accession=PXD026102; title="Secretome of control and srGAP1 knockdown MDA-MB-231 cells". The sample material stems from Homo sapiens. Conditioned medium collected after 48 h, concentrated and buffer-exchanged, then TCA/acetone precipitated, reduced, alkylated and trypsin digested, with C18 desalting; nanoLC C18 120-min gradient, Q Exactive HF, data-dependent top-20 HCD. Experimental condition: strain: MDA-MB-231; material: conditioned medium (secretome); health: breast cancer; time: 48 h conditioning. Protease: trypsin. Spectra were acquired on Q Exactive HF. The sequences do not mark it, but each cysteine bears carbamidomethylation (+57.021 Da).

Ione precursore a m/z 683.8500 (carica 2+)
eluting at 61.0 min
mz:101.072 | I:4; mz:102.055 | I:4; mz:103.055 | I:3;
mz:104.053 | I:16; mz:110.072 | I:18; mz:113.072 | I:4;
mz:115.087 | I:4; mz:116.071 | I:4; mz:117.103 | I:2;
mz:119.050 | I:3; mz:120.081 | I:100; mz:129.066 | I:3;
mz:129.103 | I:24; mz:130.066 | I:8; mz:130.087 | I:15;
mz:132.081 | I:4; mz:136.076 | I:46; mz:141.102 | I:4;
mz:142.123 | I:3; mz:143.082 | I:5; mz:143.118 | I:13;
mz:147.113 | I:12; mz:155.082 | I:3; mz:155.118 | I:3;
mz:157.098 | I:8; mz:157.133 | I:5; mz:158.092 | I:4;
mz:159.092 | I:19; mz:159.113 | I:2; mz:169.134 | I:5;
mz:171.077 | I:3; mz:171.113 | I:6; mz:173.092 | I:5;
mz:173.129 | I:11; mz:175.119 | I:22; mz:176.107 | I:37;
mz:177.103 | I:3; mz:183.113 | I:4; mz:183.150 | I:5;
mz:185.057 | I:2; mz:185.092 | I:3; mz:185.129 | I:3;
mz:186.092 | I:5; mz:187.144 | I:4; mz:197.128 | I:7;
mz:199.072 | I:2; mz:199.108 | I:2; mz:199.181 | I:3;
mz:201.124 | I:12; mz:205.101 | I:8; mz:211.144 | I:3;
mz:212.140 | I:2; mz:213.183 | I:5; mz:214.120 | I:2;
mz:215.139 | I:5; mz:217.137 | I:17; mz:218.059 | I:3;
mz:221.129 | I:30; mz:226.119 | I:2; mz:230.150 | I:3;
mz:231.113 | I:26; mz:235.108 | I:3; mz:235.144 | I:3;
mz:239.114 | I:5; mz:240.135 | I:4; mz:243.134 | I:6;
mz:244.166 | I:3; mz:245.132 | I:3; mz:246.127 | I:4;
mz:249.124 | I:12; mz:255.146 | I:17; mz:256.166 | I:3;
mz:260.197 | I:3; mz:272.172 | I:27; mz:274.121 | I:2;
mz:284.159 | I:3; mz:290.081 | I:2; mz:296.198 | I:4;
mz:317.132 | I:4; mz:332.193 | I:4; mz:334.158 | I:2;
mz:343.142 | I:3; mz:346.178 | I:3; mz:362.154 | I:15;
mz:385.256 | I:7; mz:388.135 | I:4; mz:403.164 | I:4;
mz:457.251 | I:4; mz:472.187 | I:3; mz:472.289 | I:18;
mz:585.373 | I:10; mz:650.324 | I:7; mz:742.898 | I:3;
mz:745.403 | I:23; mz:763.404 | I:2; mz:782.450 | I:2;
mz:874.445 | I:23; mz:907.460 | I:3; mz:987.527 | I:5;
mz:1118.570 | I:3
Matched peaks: 175.12 -> y1+, 272.17 -> y2+, 385.26 -> y3+, 472.29 -> y4+, 585.37 -> y5+, 745.40 -> y6+, 874.45 -> y7+, 987.53 -> y8+, 1118.57 -> y9+, 249.12 -> b2+, 158.09 -> y1-NH3+, 255.15 -> y2-NH3+, 231.11 -> b2-H2O+, 362.15 -> b3-H2O+, 221.13 -> a2+, 173.13 -> int(LS-CO), 183.11 -> int(LS-H2O), 183.15 -> int(LP-CO), 201.12 -> int(LS), 211.14 -> int(LP), 215.14 -> int(LE-CO), 217.14 -> int(ML-CO), 243.13 -> int(LE), 245.13 -> int(ML), 246.13 -> int(CL-CO), 274.12 -> int(CL), 290.08 -> int(EC), 346.18 -> int(TML), 403.16 -> int(LEC), 102.06 -> immonium E, 104.05 -> immonium M, 120.08 -> immonium F
Match: FTMLECLSLPR
Posterior probability: 99%
Alternative assignments: none
Modified residues: only the fixed ones
Formula: C60H99N15O17S2
Monoisotopic mass: 1365.6785 Da
Precursor mass error: +5.1 ppm
Intensity explained: 52%
Backbone bonds with an ion: 9 of 10
Protein match: Ephrin type-B receptor 4 (EPHB4, P54760)
Location: 92-102
Order not shown by the fragments: F1-T2